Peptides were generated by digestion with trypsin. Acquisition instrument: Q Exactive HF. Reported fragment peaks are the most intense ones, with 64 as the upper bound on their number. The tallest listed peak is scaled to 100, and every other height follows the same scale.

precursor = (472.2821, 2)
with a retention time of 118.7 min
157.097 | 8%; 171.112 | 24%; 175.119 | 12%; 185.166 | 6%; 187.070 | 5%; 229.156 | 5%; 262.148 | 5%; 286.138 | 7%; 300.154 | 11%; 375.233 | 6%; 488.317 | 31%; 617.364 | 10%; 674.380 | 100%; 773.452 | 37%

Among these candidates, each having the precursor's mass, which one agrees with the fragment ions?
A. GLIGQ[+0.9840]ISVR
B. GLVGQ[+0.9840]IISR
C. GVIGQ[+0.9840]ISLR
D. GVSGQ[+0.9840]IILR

B
Matched b and y ions stand at 3 for A, 8 for B, 6 for C and 2 for D.

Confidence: 0.99
Annotated peaks: 175.12 = y1+, 262.15 = y2+, 375.23 = y3+, 488.32 = y4+, 617.36 = y5+, 674.38 = y6+, 773.45 = y7+, 171.11 = b2+, 157.10 = int. VG, 187.07 = int. GQ[+0.9840], 286.14 = int. VGQ[+0.9840], 300.15 = int. GQ[+0.9840]I